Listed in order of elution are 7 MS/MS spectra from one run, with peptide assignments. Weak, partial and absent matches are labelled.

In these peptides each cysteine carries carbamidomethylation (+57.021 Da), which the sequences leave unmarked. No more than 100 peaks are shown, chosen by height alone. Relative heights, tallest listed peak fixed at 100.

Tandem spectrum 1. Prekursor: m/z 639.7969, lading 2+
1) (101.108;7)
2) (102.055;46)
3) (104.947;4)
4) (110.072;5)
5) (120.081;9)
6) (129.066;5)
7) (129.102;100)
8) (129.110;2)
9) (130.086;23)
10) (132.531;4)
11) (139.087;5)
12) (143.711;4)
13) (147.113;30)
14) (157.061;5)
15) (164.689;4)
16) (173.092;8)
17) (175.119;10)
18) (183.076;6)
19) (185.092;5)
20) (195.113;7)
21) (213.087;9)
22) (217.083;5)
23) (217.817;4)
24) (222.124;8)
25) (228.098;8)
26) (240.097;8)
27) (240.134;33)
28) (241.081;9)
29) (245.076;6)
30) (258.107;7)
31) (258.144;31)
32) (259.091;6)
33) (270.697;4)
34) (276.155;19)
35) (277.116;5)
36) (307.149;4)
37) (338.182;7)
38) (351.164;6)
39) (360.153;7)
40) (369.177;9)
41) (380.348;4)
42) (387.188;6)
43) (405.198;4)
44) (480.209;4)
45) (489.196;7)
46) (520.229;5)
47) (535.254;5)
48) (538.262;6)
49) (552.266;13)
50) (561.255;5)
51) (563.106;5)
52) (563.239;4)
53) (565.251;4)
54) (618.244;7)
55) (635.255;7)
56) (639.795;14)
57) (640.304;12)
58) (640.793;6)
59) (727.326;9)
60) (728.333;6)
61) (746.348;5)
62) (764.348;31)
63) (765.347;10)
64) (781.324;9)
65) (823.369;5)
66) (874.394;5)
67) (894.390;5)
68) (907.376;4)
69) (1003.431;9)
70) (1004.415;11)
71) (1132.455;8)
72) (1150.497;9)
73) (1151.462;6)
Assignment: KEQEPDFEEK, very high
Modified residues: none
Fragment matches: 101.108 (a1) | 102.055 (Imm-E) | 120.081 (Imm-F) | 129.102 (y1-H2O) | 130.086 (y1-NH3) | 147.113 (y1) | 240.134 (b2-H2O) | 258.144 (b2) | 276.155 (y2) | 360.153 (int PDF) | 369.177 (b3-NH3) | 387.188 (y3-H2O) | 405.198 (y3) | 489.196 (int EPDF) | 552.266 (y4) | 618.244 (int PDFEE) | 639.795 (p²⁺) | 727.326 (b6) | 728.333 (b6 iso1) | 764.348 (y6) | 765.347 (y6 iso1) | 874.394 (b7) | 1003.431 (b8) | 1004.415 (y8-NH3) | 1150.497 (y9)

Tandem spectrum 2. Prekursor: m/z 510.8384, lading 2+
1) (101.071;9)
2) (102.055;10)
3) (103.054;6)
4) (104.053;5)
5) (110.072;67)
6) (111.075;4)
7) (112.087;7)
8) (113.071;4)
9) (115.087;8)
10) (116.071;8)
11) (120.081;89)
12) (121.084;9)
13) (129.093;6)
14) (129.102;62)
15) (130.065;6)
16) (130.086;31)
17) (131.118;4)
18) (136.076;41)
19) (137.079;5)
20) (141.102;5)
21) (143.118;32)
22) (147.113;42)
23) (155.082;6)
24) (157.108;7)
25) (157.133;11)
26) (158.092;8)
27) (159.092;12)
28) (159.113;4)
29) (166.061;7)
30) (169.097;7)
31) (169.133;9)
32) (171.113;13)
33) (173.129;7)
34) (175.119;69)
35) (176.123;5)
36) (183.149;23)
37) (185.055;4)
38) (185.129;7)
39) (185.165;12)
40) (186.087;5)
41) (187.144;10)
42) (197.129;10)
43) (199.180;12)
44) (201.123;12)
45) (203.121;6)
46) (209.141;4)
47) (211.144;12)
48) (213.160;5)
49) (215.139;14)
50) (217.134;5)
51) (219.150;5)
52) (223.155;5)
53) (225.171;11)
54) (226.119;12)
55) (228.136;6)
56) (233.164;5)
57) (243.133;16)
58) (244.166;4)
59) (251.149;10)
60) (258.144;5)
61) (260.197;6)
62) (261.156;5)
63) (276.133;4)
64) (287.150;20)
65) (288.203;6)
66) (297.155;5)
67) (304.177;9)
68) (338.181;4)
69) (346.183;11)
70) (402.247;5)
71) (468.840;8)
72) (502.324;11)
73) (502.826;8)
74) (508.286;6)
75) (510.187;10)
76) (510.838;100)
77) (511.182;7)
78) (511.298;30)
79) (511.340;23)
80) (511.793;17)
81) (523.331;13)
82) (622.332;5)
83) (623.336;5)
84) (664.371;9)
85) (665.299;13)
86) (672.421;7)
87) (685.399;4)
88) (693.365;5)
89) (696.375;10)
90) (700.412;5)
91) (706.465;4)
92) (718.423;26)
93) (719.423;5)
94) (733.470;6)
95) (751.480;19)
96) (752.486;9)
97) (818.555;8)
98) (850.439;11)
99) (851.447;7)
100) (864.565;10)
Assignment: RLPVGPLLR, moderate
Fragment matches: 112.087 (Imm-R-NH3) | 157.108 (y1-H2O) | 158.092 (y1-NH3) | 175.119 (y1) | 176.123 (y1 iso1) | 288.203 (y2) | 502.324 (p-NH3²⁺) | 502.826 (p-NH3²⁺ iso1) | 510.838 (p²⁺) | 511.340 (p²⁺ iso1) | 523.331 (b5) | 733.470 (b7) | 751.480 (y7) | 752.486 (y7 iso1) | 864.565 (y8)

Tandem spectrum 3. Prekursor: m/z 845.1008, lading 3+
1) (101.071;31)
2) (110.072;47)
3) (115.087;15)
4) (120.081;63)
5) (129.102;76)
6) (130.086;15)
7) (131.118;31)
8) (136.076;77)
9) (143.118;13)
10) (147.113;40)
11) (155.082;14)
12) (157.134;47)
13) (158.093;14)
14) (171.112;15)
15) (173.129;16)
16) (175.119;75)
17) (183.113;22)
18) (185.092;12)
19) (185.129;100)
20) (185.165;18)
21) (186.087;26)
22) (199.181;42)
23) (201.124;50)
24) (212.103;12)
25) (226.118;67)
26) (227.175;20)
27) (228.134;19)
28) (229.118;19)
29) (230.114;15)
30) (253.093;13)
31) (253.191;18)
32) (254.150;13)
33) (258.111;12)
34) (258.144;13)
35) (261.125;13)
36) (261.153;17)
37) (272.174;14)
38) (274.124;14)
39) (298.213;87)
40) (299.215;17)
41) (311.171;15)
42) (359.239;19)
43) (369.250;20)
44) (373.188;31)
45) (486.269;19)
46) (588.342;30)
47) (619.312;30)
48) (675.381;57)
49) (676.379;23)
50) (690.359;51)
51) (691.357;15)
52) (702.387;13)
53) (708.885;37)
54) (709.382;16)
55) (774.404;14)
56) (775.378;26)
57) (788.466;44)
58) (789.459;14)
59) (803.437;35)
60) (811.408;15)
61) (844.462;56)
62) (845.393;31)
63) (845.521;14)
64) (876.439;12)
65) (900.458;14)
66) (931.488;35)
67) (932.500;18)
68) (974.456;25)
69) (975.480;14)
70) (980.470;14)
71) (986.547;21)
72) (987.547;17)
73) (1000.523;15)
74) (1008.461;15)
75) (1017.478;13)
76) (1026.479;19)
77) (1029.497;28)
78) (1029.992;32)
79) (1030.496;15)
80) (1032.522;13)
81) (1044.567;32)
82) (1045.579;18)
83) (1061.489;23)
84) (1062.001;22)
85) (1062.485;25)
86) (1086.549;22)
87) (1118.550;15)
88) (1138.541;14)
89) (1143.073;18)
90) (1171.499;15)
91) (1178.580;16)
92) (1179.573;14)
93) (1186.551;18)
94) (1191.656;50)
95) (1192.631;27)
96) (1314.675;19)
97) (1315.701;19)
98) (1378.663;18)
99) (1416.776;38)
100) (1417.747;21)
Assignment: no peptide assigned

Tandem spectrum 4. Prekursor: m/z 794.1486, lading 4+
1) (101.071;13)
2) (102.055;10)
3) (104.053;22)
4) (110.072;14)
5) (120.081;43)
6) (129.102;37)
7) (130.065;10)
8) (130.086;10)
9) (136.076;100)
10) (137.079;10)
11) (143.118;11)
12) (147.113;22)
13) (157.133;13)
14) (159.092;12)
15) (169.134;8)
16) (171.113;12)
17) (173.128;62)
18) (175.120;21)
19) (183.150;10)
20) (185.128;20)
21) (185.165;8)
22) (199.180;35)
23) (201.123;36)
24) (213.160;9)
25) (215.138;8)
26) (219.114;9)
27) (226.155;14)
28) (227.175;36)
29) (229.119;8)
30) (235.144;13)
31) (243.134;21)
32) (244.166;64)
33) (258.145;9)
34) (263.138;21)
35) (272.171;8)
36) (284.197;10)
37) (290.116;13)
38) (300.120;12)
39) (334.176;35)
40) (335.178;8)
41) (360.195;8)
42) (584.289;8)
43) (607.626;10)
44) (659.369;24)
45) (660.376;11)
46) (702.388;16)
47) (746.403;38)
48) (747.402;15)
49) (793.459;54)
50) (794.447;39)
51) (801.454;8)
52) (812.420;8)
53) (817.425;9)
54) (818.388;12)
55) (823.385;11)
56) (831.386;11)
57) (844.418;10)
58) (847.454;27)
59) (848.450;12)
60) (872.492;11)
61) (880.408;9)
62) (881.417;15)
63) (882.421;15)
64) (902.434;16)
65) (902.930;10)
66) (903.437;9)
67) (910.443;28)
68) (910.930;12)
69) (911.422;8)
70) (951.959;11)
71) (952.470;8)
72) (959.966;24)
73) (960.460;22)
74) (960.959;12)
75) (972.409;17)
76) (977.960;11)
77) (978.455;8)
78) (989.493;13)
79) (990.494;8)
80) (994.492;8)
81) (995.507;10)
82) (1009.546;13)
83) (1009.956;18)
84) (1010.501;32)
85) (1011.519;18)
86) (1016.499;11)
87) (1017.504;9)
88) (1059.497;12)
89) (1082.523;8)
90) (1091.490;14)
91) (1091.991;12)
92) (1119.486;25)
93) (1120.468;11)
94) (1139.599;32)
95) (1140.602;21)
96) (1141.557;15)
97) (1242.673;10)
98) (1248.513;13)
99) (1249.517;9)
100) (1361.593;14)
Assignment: not identified

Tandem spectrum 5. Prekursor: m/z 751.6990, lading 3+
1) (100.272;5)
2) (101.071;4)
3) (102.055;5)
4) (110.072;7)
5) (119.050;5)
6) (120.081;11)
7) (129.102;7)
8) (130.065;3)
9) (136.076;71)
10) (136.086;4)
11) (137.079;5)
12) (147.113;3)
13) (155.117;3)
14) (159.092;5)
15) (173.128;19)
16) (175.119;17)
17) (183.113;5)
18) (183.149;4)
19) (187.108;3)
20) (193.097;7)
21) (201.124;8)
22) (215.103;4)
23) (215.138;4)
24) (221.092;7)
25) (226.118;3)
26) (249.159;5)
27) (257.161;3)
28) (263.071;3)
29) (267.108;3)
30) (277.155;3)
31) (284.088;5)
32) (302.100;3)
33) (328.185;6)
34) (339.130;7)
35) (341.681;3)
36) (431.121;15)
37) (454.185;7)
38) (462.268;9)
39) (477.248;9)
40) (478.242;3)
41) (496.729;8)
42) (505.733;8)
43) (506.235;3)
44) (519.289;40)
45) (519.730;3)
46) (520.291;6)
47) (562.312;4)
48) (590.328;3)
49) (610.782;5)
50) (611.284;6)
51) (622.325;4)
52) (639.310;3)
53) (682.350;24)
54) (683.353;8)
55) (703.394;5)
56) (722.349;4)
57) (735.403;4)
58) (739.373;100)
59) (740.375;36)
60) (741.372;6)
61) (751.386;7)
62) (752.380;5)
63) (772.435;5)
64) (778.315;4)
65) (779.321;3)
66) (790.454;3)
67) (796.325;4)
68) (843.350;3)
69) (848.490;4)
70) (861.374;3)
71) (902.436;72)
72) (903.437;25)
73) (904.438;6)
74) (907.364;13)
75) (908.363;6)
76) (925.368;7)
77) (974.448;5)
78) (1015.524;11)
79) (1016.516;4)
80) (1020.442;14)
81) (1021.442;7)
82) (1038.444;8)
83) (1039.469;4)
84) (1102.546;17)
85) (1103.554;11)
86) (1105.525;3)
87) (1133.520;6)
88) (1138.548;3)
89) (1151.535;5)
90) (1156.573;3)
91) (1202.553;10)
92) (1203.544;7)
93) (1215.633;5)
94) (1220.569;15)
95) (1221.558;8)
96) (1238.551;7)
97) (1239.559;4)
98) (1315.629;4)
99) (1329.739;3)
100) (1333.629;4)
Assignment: EGDM[Oxidation]PIHELLSLYGYGSTVR, very high
Modified residues: oxidation on M4
Fragment matches: 102.055 (a1) | 110.072 (Imm-H) | 136.076 (Imm-Y) | 137.079 (Imm-Y iso1) | 173.128 (int LS-CO) | 175.119 (y1) | 183.113 (int LS-H2O) | 193.097 (int YG-CO) | 201.124 (int LS) | 221.092 (int YG) | 249.159 (int LY-CO) | 257.161 (y2-NH3) | 263.071 (int DM[Oxidation]) | 267.108 (int HE) | 277.155 (int LY) | 284.088 (b3-H2O) | 302.100 (b3) | 341.681 (y6²⁺) | 431.121 (b4-H2O) | 454.185 (b8-H2O²⁺) | 462.268 (y4) | 477.248 (int PIHE) | 519.289 (y5) | 519.730 (b9²⁺) | 520.291 (y5 iso1) | 590.328 (int PIHEL) | 610.782 (b11-H2O²⁺) | 611.284 (b11-H2O²⁺ iso1) | 682.350 (y6) | 683.353 (y6 iso1) | 722.349 (y7-NH3) | 739.373 (y7) | 740.375 (y7 iso1) | 778.315 (b7-H2O) | 779.321 (b7-H2O iso1) | 796.325 (b7) | 861.374 (b8-CH4SO) | 902.436 (y8) | 903.437 (y8 iso1) | 904.438 (y8 iso2) | 907.364 (b8-H2O) | 908.363 (b8-H2O iso1) | 925.368 (b8) | 974.448 (b9-CH4SO) | 1015.524 (y9) | 1020.442 (b9-H2O) | 1021.442 (b9-H2O iso1) | 1038.444 (b9) | 1102.546 (y10) | 1103.554 (y10 iso1) | 1133.520 (b10-H2O) | 1151.535 (b10) | 1215.633 (y11) | 1220.569 (b11-H2O) | 1238.551 (b11) | 1239.559 (b11 iso1) | 1333.629 (b12-H2O)

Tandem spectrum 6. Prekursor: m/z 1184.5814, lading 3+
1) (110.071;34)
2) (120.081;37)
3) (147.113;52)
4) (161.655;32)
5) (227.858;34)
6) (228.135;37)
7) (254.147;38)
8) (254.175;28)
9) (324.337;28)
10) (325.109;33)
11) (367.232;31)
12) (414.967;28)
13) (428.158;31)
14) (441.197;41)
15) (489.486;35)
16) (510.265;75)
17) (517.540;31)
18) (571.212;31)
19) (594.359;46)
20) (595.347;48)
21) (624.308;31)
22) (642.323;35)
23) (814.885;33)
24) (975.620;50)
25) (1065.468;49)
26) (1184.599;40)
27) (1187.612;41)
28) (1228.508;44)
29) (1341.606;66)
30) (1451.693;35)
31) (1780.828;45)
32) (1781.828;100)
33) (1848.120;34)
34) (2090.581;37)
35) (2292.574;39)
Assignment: no reliable match

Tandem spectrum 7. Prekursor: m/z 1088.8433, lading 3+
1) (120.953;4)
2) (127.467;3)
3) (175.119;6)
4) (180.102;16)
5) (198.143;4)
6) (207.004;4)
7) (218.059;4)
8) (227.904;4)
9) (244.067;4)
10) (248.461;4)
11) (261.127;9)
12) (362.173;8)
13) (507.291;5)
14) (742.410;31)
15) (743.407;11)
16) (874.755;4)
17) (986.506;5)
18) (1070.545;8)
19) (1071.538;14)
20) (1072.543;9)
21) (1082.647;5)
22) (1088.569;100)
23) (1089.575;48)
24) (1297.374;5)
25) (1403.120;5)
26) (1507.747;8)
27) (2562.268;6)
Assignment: no peptide assigned

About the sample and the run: Sample from Homo sapiens. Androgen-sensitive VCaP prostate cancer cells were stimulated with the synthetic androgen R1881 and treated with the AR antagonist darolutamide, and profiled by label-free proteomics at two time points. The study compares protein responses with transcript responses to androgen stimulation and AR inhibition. The sample: strain: VCaP; material: prostate cancer cell line. Proteins were cut into peptides with trypsin. Data were collected with HCD fragmentation on Q Exactive Plus.